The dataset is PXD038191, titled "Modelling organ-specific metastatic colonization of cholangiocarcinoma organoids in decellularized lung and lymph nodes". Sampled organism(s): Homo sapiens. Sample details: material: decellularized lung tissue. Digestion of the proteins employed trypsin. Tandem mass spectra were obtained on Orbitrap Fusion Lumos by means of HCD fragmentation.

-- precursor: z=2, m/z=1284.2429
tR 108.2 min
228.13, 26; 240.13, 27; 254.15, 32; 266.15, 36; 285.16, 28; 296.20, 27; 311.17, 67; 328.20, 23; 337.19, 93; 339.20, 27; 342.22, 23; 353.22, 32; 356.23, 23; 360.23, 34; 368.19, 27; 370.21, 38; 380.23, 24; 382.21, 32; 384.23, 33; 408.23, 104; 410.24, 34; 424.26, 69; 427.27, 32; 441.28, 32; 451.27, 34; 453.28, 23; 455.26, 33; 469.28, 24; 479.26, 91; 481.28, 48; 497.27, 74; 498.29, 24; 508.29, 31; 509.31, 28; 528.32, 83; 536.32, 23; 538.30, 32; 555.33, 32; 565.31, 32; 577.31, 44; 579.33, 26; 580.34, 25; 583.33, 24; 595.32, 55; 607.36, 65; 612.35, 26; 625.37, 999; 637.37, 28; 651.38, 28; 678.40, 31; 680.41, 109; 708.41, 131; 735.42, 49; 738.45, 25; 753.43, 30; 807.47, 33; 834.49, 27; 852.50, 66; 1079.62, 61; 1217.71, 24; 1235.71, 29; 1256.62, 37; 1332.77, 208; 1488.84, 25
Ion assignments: y4 (360.23), y6 +PA (528.32), y7 +P (625.37), y8 +I (738.45), b3 +VGA (228.13), b6 +AGL (469.28), b10 (753.43), b11 +V (852.50), b14 +GGL (1079.62), b16 +GV (1235.71), b17 +P (1332.77), b19 +GV (1488.84), y4-H2O (342.22), b6-H2O (451.27), b7-H2O (508.29), b8-H2O (565.31), b9-H2O (678.40), b10-H2O (735.42), b11-H2O (834.49), b16-H2O (1217.71), a6 (441.28), internal PAA (240.13), internal GVP (254.15), internal PPA (266.15), internal GLGG (285.16), internal GVPG (311.17), internal PPAA (337.19), internal VPGV (353.22), internal PGVGG (368.19), internal PAAAA (382.21), internal PPAAA (408.23), internal PPAAAA (479.26), internal PGVGGL (481.28)
Best candidate: VGAAGLGGLGVGGLGVPGVGGLGGIPPAAAAK
Assignment confidence: 0.90
Mods: none; Formula: C115H195N33O33; Monoisotopic mass: 2566.4595 Da; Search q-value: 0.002; Protein: Elastin (ELN, P15502); Residues: 704-735; Measured neutral mass: 2566.471 Da; Residues whose order the peaks leave open: V1-A3, A4-L6, G7-G10, G12-L14, G15-V16, G18-V19, G20-G24, P27-A28, A29-K32